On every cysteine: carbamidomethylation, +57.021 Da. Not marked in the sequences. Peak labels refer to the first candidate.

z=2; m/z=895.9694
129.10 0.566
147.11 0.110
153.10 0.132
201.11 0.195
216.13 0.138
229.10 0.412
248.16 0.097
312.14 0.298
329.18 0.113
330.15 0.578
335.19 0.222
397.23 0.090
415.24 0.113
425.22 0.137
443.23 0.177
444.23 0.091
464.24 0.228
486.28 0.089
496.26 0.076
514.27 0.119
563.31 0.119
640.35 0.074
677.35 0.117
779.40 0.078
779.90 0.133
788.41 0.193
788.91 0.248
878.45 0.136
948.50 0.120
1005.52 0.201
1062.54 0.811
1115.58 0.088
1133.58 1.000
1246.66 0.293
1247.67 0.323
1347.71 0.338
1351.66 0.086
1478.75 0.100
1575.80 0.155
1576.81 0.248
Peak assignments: 147.11 (y1 +K) | 248.16 (y2 +T) | 335.19 (y3 +S) | 464.24 (y4 +E) | 563.31 (y5 +V) | 677.35 (y6 +N) | 948.50 (y9 +GTL) | 1005.52 (y10 +G) | 1062.54 (y11 +G) | 1133.58 (y12 +A) | 1246.66 (y13 +I) | 1347.71 (y14 +T) | 1478.75 (y15 +M) | 1575.80 (y16 +P) | 788.41 (y16^2) | 216.13 (b2 +SK) | 444.23 (b4 +PM) | 129.10 (y1-18) | 1115.58 (y12-18) | 779.40 (y16-18^2) | 779.90 (y16-17^2) | 640.35 (b6-18) | 201.11 (int PM-28) | 229.10 (int PM) | 312.14 (int PMT-18) | 329.18 (int TLN) | 330.15 (int PMT) | 443.23 (int PMTI) | 514.27 (int PMTIA) | 788.91 (y16^2 M+1) | 1247.67 (y13 M+1) | 1576.81 (y16 M+1)
Ranking:
1) SKPMTIAGGGTLNVESTK (99%)
Modifications: none; Chemical formula: C75H131N21O27S; Theoretical neutral mass: 1789.9244 Da; Intensity explained: 90%; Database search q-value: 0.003; Specificity: one end was not made by the enzyme; Residues the ladder does not order: S1-K2, G10-L12

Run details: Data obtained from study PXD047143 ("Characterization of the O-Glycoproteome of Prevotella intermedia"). The sample was prepared from Prevotella intermedia ATCC 25611 = DSM 20706. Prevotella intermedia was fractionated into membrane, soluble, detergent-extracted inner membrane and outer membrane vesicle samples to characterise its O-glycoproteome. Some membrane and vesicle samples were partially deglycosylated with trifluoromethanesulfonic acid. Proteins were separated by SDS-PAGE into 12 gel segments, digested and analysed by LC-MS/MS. The proteins were cleaved with trypsin. Acquisition was done on Orbitrap Fusion Lumos.